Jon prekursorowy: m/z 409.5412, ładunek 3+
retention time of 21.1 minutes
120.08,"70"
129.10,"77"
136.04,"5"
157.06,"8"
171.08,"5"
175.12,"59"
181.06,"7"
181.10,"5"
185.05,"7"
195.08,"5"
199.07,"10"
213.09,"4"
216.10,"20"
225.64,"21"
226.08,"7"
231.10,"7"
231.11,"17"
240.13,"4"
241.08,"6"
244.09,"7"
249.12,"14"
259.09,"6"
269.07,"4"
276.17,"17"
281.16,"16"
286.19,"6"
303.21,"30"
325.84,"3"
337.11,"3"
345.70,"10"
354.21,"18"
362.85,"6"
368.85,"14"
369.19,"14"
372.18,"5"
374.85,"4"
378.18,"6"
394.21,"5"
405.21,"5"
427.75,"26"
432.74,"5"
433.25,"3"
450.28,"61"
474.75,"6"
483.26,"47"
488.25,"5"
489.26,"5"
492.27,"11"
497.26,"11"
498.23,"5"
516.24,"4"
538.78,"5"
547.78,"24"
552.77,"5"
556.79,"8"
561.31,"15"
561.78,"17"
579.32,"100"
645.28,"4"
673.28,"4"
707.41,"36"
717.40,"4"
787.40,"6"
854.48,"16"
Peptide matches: {"NEEFKEFKR": 0.99}
Modified residues: none
Calculated monoisotopic mass: 1225.6091 Da
Intensity explained: 67%
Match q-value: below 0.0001
Protein: Peptide chain release factor 3 (prfC, A5FIJ7)
Location: 479-487
Protein's organism: Flavobacterium johnsoniae
What each peak is:
120.08,"70" <F immonium>
129.10,"77" <unassigned>
136.04,"5" <unassigned>
157.06,"8" <unassigned>
171.08,"5" <unassigned>
175.12,"59" <y1>
181.06,"7" <unassigned>
181.10,"5" <unassigned>
185.05,"7" <unassigned>
195.08,"5" <unassigned>
199.07,"10" <unassigned>
213.09,"4" <unassigned>
216.10,"20" <a2>
225.64,"21" <y3²⁺>
226.08,"7" <b2-H2O>
231.10,"7" <int(EE-CO)>
231.11,"17" <unassigned>
240.13,"4" <unassigned>
241.08,"6" <int(EE-H2O)>
244.09,"7" <b2>
249.12,"14" <unassigned>
259.09,"6" <int(EE)>
269.07,"4" <unassigned>
276.17,"17" <int(FK)>
281.16,"16" <y4-H2O²⁺>
286.19,"6" <y2-NH3>
303.21,"30" <y2>
325.84,"3" <unassigned>
337.11,"3" <unassigned>
345.70,"10" <y5-NH3²⁺>
354.21,"18" <y5²⁺>
362.85,"6" <unassigned>
368.85,"14" <unassigned>
369.19,"14" <unassigned>
372.18,"5" <unassigned>
374.85,"4" <unassigned>
378.18,"6" <unassigned>
394.21,"5" <unassigned>
405.21,"5" <int(EFK)>
427.75,"26" <y6²⁺>
432.74,"5" <unassigned>
433.25,"3" <y3-NH3>
450.28,"61" <y3>
474.75,"6" <unassigned>
483.26,"47" <y7-H2O²⁺>
488.25,"5" <unassigned>
489.26,"5" <unassigned>
492.27,"11" <y7²⁺>
497.26,"11" <unassigned>
498.23,"5" <unassigned>
516.24,"4" <unassigned>
538.78,"5" <unassigned>
547.78,"24" <y8-H2O²⁺>
552.77,"5" <unassigned>
556.79,"8" <y8²⁺>
561.31,"15" <y4-H2O>
561.78,"17" <unassigned>
579.32,"100" <y4>
645.28,"4" <unassigned>
673.28,"4" <unassigned>
707.41,"36" <y5>
717.40,"4" <unassigned>
787.40,"6" <unassigned>
854.48,"16" <y6>

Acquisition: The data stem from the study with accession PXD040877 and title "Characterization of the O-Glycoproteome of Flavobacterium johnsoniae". Biological source: Flavobacterium johnsoniae UW101. The sample: strain: UW101; material: soluble fraction; extract: SDS-PAGE gel bands, trypsin digest. Peptides were produced with trypsin as the protease. Measurements were performed with Orbitrap Fusion Lumos as the instrument.